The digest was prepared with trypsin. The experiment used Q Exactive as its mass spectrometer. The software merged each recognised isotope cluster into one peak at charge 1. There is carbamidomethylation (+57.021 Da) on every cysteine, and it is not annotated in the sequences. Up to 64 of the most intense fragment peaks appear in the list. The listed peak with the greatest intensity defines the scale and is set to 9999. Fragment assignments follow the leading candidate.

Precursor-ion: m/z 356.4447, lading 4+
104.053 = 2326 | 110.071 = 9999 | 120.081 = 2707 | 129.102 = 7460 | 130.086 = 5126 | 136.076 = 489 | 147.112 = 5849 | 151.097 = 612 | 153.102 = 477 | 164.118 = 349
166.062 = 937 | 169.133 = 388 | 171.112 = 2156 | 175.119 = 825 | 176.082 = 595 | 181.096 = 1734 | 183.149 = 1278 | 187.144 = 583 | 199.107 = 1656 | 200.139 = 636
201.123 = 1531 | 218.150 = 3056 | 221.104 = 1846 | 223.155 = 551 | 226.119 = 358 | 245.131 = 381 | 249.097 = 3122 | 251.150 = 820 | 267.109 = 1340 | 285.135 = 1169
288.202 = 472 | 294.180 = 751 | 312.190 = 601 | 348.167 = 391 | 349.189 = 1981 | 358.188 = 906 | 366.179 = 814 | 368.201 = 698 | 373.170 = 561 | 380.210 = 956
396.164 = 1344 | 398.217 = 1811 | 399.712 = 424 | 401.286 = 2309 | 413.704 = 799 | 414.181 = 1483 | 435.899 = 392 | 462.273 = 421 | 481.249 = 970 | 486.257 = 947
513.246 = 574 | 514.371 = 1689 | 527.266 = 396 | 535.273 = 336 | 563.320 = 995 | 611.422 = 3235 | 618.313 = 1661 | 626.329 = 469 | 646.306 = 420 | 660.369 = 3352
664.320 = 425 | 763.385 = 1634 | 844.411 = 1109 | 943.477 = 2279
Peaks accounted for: 147.112 (y1 +K), 218.150 (y2 +A), 349.189 (y3 +M), 462.273 (y4 +I), 563.320 (y5 +T), 660.369 (y6 +P), 366.179 (b3 +VEH), 513.246 (b4 +F), 626.329 (b5 +I), 763.385 (b6 +H), 481.249 (b8^2+ +PT), 129.102 (y1-18), 130.086 (y1-17), 200.139 (y2-18), 348.167 (b3-18), 943.477 (b8-18), 201.123 (a2), 171.112 (internal-PT-28), 181.096 (internal-PT-18), 199.107 (internal-PT), 223.155 (internal-IH-28), 245.131 (internal-IM), 249.097 (internal-EH-18), 251.150 (internal-IH), 267.109 (internal-EH), 285.135 (internal-HF), 294.180 (internal-PTI-18), 312.190 (internal-PTI), 398.217 (internal-HFI), 535.273 (internal-HFIH), 104.053 (M immonium), 110.071 (H immonium), 120.081 (F immonium)
Top hit: VEHFIHPTIMAK
Probability: 99%
Modified residues: none; Monoisotopic mass: 1421.7489 Da; Stretches of unproven order: V1-H3